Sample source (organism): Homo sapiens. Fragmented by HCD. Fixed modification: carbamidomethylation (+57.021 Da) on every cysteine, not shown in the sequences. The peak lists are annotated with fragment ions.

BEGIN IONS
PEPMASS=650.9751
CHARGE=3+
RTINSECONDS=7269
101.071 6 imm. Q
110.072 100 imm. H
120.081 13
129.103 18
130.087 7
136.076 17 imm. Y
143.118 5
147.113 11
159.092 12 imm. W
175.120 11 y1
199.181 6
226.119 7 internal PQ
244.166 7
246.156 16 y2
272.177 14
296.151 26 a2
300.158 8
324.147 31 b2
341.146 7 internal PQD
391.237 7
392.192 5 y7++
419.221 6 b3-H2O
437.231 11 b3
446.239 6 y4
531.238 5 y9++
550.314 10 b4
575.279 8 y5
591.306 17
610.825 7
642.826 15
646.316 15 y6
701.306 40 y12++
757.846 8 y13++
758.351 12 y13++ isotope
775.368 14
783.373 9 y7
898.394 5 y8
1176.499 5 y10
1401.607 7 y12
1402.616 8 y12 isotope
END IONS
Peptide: HWILPQDYDHAQ(deam)AEAR
ID confidence: confident, 99%
Modified residues: deamidation on Q12
Elemental formula: C87H123N25O27
Matched intensity: 73%
Bond coverage: 12 of 15
From protein: Reticulocalbin-1 (RCN1, Q15293)
Position in protein: 271-286
Species: Homo sapiens
Observed mass: 1949.903 Da